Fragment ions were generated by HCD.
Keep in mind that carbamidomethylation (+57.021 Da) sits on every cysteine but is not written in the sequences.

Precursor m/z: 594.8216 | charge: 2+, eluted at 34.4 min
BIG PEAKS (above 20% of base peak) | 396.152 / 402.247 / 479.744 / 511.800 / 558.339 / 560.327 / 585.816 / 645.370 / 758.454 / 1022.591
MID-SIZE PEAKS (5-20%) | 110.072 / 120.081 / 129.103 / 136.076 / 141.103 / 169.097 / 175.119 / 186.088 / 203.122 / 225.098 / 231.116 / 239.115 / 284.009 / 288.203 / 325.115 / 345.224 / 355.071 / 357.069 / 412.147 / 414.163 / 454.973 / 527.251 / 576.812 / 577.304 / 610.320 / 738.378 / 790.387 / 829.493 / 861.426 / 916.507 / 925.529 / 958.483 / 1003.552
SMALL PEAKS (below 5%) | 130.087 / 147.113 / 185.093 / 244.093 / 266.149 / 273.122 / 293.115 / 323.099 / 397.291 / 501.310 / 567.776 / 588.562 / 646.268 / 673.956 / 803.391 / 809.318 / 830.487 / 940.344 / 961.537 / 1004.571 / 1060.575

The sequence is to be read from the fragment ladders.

The precursor, m/z 594.8216 with charge state 2+, has neutral mass 1187.629 Da.

y ions, from the C-terminus, starting at water plus a proton (19.018):
y1 175.119: +156.101 = R
y2 288.203: +113.084 = L/I
y3 345.224: +57.021 = G
y4 402.247: +57.023 = G
y5 501.310: +99.063 = V
y6 558.339: +57.029 = G
y7 645.370: +87.031 = S
y8 758.454: +113.084 = L/I
y9 829.493: +71.039 = A
y11 1003.552: +174.059 = tentatively S + S
y12 1060.575: +57.023 = G
Last y -> MH+ (whole peptide): 128.06 = Q

b fragments, read from the N-terminus, starting with one proton (1.007):
b2 186.088: +185.081 = a gap consistent with A + N, or G + Q
b3 273.122: +87.034 = S

From b 273.122, y 829.493 and the neutral mass: 87.03 = S

The match is QGSSALSGVGGIR (calculated mass 1187.626 Da). Note that the steps do not separate L from I.

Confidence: almost certain
Labelled peaks:
175.119 y1
186.088 b2
273.122 b3
288.203 y2
345.224 y3
402.247 y4
414.163 b5-NH3
501.310 y5
527.251 b6-NH3
558.339 y6
585.816 p-H2O++
645.370 y7
758.454 y8
829.493 y9
1003.552 y11
1060.575 y12